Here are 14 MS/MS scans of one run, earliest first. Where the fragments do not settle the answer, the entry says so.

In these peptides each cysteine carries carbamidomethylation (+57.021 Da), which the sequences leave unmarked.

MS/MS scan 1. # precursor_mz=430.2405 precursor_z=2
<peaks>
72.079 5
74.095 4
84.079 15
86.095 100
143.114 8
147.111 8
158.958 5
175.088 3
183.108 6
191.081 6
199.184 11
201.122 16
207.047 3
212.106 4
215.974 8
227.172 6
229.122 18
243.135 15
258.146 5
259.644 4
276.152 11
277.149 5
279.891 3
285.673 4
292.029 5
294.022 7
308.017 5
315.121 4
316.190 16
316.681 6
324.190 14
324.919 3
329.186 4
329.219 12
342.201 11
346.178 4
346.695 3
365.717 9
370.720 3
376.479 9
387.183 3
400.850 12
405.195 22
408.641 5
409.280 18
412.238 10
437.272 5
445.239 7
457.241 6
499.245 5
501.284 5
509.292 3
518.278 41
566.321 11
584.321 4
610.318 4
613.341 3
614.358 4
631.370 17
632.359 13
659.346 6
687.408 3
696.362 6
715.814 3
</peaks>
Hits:
#1 EVLLEEK	98%
Modifications: none; Explained intensity: 57%; Observed mass: 858.466 Da
Interpreted peaks:
imm. L/I	86.095
y4	518.278
y3	405.195
b2	229.122
y5	631.370
y5++	316.190
a2	201.122
imm. K-NH3	84.079
b3-H2O	324.190
b5-H2O	566.321
y2	276.152
b3	342.201
y6++	365.717
y1	147.111
internal LL	227.172
imm. V	72.079
b4-H2O	437.272
y2-H2O	258.146
y4++	259.644
b5	584.321
y3-H2O	387.183
y5-H2O	613.341

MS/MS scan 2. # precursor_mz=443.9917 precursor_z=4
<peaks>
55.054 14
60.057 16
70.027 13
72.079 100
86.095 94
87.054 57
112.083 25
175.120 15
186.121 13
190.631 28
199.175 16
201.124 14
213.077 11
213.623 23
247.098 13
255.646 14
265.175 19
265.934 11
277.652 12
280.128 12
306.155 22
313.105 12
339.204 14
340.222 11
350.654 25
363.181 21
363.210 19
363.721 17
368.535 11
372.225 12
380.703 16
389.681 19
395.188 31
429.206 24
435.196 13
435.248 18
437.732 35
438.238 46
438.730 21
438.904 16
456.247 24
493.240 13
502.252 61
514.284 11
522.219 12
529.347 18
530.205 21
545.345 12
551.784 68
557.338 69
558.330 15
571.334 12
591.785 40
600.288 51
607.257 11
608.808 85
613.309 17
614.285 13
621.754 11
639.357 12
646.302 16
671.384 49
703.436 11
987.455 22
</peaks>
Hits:
#1 RLSSINVENVESNRR	90%
Modifications: none; Explained intensity: 50%; Observed mass: 1771.938 Da
Interpreted peaks:
imm. V	72.079
imm. L/I	86.095
y10++	608.808
b5	557.338
y9++	551.784
y8++	502.252
imm. N	87.054
y10-NH3++	600.288
b6	671.384
y7++	437.732
internal INVE	456.247
b4-H2O++	213.623
a5	529.347
y6++	380.703
y1	175.120
internal LS	201.124
y8-H2O++	493.240
y4-H2O	514.284

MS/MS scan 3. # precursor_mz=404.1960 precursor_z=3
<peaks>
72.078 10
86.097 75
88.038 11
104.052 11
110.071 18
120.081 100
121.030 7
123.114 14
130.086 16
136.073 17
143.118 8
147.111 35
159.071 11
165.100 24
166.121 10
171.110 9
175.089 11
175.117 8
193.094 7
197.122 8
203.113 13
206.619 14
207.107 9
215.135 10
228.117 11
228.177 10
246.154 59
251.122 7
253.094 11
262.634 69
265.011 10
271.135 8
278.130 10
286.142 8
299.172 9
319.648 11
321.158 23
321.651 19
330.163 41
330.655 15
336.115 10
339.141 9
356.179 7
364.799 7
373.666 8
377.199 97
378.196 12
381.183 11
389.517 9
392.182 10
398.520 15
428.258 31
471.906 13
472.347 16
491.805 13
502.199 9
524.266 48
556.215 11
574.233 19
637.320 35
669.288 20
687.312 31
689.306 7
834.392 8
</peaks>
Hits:
#1 AYHDSLFMAR	95%
Modifications: none; Explained intensity: 51%; Observed mass: 1209.566 Da
Interpreted peaks:
imm. F	120.081
y3	377.199
imm. L/I	86.097
y4++	262.634
y2	246.154
y4	524.266
b6	687.312
b6-H2O	669.288
b5	574.233
imm. H	110.071
imm. Y	136.073
precursor-NH3+++	398.520
b5-H2O	556.215
imm. D	88.038
internal HD	253.094
imm. M	104.052
y1	175.117
b7	834.392

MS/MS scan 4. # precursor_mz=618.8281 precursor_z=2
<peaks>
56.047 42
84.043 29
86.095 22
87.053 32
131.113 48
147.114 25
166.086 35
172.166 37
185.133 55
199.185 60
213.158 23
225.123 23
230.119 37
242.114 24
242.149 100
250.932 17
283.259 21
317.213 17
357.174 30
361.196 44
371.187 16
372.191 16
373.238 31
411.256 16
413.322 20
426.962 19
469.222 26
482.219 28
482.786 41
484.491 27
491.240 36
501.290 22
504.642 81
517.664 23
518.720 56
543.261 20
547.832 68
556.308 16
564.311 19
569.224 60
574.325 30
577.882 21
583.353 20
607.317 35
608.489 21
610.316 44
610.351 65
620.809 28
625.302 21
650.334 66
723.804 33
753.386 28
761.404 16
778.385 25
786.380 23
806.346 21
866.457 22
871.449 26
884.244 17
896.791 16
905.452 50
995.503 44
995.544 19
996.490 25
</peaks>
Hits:
#1 LQELQIDYSK	90%
Modifications: none; Explained intensity: 19%; Observed mass: 1235.642 Da
Interpreted peaks:
b2	242.149
y8	995.503
precursor-NH3++	610.316
y5-H2O	607.317
imm. E-H2O	84.043
y6	753.386
y1	147.114
b2-NH3	225.123
y7	866.457
imm. L/I	86.095
b3	371.187

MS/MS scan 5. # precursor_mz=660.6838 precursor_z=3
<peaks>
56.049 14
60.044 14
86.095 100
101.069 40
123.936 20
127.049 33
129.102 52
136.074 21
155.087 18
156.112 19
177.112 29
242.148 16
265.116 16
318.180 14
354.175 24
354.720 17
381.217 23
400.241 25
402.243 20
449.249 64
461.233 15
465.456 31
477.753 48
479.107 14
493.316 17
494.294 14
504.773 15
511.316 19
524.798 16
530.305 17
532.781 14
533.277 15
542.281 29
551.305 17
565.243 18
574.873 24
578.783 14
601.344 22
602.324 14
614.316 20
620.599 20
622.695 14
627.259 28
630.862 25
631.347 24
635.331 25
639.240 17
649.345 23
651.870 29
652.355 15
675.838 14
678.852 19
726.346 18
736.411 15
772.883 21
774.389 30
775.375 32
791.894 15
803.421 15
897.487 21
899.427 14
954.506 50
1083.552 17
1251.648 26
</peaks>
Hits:
#1 QIGVIGWGSQGPAQAQNLR	99%
Modifications: none; Explained intensity: 42%; Observed mass: 1979.030 Da
Interpreted peaks:
imm. L/I	86.095
y8++	449.249
y9	954.506
y9++	477.753
a1	101.069
b13	1251.648
internal QGPA	354.175
b4-NH3	381.217
y5	601.344
y8	897.487
y3	402.243
b5	511.316
y14-H2O++	726.346
b5-H2O	493.316
y4	530.305
b11	1083.552
b6-NH3	551.305
b2	242.148
y10-NH3++	533.277
y15++	791.894
b7-H2O	736.411
b5-NH3	494.294
imm. S	60.044

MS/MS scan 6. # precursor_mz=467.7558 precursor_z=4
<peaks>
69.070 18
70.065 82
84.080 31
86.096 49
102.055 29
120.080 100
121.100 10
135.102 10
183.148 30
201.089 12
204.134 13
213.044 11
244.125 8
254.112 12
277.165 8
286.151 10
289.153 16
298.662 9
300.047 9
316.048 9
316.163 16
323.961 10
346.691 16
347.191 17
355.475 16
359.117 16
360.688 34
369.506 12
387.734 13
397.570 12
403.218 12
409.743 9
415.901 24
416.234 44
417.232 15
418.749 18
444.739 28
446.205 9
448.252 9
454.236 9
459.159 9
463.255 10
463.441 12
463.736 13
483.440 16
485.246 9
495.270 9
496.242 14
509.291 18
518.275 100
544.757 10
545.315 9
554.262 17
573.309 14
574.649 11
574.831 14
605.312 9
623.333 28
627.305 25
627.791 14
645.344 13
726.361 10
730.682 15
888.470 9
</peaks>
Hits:
#1 FKAEFPIFDKVEVNGK	90%
Modifications: none; Explained intensity: 47%; Observed mass: 1866.994 Da
Interpreted peaks:
imm. F	120.080
y9++	518.275
imm. P	70.065
imm. L/I	86.096
b6++	360.688
imm. K-NH3	84.080
imm. E	102.055
y8++	444.739
precursor+++	623.333
y11+++	415.901
b7++	417.232
y6	645.344
y2	204.134
precursor-H2O++++	463.255
b5-H2O	605.312
y8	888.470

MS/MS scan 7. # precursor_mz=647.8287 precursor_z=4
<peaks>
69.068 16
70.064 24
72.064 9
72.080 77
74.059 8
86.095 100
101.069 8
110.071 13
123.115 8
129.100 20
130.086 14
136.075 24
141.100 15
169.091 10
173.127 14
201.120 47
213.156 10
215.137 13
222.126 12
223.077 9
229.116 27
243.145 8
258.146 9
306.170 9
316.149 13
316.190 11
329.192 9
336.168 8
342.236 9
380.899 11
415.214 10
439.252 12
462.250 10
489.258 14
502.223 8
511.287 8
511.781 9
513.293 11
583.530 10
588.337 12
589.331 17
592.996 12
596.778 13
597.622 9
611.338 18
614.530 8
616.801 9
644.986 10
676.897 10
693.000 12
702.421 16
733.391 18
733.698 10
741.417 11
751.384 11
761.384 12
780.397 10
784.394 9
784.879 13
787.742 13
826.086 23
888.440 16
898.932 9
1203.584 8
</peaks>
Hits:
#1 IDYSGEKPATPLLDSINYPVHMK	90%
Modifications: none; Explained intensity: 43%; Observed mass: 2587.286 Da
Interpreted peaks:
imm. L/I	86.095
imm. V	72.080
a2	201.120
b2	229.116
imm. Y	136.075
imm. P	70.064
y5	611.338
y7	888.440
y1-NH3	130.086
internal LDS	316.149
imm. H	110.071
y3	415.214
y5++	306.170
internal EK	258.146
y10	1203.584
y1++	74.059

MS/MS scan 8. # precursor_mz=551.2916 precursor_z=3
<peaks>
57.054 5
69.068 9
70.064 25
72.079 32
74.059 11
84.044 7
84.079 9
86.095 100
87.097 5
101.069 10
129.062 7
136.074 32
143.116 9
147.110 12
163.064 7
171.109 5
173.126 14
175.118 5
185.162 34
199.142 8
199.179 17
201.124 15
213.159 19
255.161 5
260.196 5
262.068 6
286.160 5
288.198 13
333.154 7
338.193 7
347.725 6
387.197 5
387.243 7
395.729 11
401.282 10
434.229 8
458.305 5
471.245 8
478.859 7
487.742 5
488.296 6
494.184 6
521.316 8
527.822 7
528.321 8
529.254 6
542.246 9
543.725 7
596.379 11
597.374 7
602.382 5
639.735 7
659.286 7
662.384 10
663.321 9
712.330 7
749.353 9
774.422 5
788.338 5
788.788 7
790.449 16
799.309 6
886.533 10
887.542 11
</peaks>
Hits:
#1 SLAQEYGIQGFPTIK	90%
Modifications: none; Explained intensity: 43%; Observed mass: 1650.853 Da
Interpreted peaks:
imm. L/I	86.095
imm. Y	136.074
imm. P	70.064
y7	790.449
b2	201.124
a2	173.126
y1	147.110
y7++	395.729
y1++	74.059
y6	662.384
imm. K-NH3	84.079
b7	749.353
imm. E-H2O	84.044
internal QGF	333.154
b5	529.254
imm. L/I 13C	87.097
y4	458.305
y2	260.196
y14-NH3++	774.422

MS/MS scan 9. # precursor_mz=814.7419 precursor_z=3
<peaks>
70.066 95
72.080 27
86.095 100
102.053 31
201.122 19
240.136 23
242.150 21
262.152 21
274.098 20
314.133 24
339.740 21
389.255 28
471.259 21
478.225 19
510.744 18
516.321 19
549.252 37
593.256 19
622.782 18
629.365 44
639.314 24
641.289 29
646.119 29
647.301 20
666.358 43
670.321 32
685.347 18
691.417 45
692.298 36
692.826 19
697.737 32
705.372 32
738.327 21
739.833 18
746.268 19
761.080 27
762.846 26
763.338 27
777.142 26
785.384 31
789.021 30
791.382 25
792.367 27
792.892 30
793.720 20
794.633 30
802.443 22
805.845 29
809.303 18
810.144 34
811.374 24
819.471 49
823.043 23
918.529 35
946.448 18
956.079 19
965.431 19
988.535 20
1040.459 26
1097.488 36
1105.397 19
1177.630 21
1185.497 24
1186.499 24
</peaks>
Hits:
#1 VVGLHMCGEDSPEIVQGFAVAVK	60%
Observed mass: 2441.204 Da
Interpreted peaks:
imm. L/I	86.095
imm. P	70.066
y8	819.471
y7	691.417
y12++	629.365
y9	918.529
imm. V	72.080
b14++	762.846
b11 13C	1186.499
b11	1185.497
internal SPE	314.133
y8-NH3	802.443
internal AVA	242.150
b9-H2O	965.431
y10++	516.321
b11++	593.256

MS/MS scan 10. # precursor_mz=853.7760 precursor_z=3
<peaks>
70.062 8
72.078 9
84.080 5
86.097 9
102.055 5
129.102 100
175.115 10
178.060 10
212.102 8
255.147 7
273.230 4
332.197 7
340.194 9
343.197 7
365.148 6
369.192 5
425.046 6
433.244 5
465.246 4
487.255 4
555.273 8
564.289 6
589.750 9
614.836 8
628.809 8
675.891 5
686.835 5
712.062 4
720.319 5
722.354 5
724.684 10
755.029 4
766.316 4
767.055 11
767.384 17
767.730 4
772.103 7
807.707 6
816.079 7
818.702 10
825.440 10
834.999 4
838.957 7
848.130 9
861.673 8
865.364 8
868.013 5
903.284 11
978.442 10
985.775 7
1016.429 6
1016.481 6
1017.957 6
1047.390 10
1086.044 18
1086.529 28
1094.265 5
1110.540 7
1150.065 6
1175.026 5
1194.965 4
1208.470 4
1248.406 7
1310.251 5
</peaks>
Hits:
#1 LFKPFDELVVDFKDFDVAASEK	60%
Observed mass: 2558.306 Da
Interpreted peaks:
y1-H2O	129.102
y19++	1086.044
y20+++ 13C	767.384
y20+++	767.055
imm. V	72.078
imm. L/I	86.097
imm. P	70.062
y11++	628.809
y10++	555.273
y21+++	816.079
y20++	1150.065
imm. E	102.055
imm. K-NH3	84.080
y5-H2O	487.255

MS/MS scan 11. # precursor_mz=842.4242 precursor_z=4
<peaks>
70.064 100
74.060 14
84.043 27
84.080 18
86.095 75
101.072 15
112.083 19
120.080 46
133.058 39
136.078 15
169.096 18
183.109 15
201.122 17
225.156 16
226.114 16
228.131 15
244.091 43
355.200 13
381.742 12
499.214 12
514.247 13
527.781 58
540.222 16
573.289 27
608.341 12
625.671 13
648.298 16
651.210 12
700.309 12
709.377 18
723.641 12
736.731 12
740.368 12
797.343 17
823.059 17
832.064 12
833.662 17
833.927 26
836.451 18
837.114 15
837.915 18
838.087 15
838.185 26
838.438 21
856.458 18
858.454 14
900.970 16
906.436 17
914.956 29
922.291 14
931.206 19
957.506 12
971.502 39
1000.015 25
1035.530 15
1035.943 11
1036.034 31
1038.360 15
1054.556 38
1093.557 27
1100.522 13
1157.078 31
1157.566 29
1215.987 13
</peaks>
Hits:
#1 SKEDLPEELIFHINYLGADQPTFTLNFSK	90%
Modifications: none; Explained intensity: 56%; Observed mass: 3365.668 Da
Interpreted peaks:
imm. P	70.064
imm. L/I	86.095
y9++	527.781
imm. F	120.080
internal DQ	244.091
b16++	971.502
y9	1054.556
b18++ 13C	1036.034
b20++	1157.078
b15++	914.956
b5	573.289
imm. E-H2O	84.043
precursor-NH3++++	838.185
b17++	1000.015
y7-H2O	838.438
y7	856.458
imm. K-NH3	84.080
precursor-H2O++++	837.915
b15-NH3++	906.436
imm. Q	101.072
b18++	1035.530
imm. Y	136.078
y1++	74.060
y6++	355.200
y8	957.506
y5	608.341

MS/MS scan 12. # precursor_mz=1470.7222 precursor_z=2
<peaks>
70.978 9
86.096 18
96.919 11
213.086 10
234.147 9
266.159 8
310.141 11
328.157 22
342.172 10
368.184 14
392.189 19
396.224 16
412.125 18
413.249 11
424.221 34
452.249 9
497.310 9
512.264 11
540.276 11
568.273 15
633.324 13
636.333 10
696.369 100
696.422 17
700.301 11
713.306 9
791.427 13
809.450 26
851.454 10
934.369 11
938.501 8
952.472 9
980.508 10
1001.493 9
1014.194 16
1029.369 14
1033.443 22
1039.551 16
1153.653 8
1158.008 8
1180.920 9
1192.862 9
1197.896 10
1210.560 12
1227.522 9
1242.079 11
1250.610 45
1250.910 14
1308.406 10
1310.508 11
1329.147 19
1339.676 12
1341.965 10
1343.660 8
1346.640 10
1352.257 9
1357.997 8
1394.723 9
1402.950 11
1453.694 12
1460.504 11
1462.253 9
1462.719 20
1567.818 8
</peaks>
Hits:
#1 GLNGVPDVVECSFVQSNVTELPFFASK	90%
Modifications: only the fixed ones; Explained intensity: 36%; Observed mass: 2939.430 Da
Interpreted peaks:
y6	696.369
y22++	1250.610
b5-NH3	424.221
y7	809.450
imm. L/I	86.096
y9	1039.551
b12-NH3	1210.560
y12	1339.676
y22-NH3++	1242.079
b9	851.454
b4	342.172
b10	980.508
y4	452.249
y2	234.147
y8	938.501

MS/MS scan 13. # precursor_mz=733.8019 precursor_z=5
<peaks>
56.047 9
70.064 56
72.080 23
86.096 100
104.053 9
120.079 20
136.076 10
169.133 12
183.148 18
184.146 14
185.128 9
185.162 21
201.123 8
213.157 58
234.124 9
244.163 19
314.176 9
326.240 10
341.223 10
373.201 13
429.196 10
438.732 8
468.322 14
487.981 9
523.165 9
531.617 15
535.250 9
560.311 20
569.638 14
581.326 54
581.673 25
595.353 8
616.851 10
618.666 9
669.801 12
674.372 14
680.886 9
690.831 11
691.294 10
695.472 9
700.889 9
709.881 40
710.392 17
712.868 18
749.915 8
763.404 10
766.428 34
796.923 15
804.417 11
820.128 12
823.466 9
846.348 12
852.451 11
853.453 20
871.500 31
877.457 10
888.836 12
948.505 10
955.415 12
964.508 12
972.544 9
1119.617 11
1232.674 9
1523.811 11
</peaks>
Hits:
#1 IVLAAYGVEHEELVSIAEPLLADLPAVPRPEEPK	90%
Modifications: none; Explained intensity: 61%; Observed mass: 3663.973 Da
Interpreted peaks:
imm. L/I	86.096
b2	213.157
imm. P	70.064
y16+++	581.326
y13++	709.881
y14++	766.428
y16++	871.500
imm. V	72.080
a2	185.162
b16-H2O++	853.453
y10++	560.311
y2	244.163
b13++	712.868
b15-H2O++	796.923
y12++	674.372
b5	468.322
y3	373.201
b14	1523.811
y10	1119.617
y7	852.451
imm. Y	136.076
y11++	616.851
b3	326.240
internal LA	185.128
y11	1232.674
y13-H2O++	700.889
internal SI	201.123

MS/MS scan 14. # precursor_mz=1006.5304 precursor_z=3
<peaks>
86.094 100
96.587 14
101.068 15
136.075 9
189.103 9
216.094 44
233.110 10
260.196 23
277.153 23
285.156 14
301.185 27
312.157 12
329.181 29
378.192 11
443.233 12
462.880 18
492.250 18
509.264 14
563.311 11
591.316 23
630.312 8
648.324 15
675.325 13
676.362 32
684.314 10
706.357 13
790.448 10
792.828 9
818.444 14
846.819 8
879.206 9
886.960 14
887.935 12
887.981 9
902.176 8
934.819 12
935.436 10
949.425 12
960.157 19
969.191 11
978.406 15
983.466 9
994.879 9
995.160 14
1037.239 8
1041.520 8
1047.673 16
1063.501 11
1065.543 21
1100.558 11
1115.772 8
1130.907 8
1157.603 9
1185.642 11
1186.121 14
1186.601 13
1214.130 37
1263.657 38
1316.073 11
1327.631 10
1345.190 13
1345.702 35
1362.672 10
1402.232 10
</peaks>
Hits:
#1 NTLYVGGLAEEVNESILHAAFIPFGDIK	90%
Modifications: none; Explained intensity: 52%; Observed mass: 3016.569 Da
Interpreted peaks:
imm. L/I	86.094
b2	216.094
y24++	1263.657
y23++	1214.130
y25++ 13C	1345.702
y6	676.362
b3	329.181
a3	301.185
internal LY	277.153
b5	591.316
y2	260.196
b4	492.250
b6	648.324
b8	818.444
y25++	1345.190
b3-NH3	312.157
y26+++	934.819
y22++	1185.642
y20++	1100.558
a8	790.448
imm. Y	136.075
b20++	1041.520

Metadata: The origin of the sample is Morus alba. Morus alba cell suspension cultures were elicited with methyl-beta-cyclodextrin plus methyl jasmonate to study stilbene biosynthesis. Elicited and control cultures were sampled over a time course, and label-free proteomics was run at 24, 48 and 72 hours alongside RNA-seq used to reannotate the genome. For digestion, trypsin was used. The spectra come from 6550 iFunnel Q-TOF LC/MS, and fragmentation was by CID.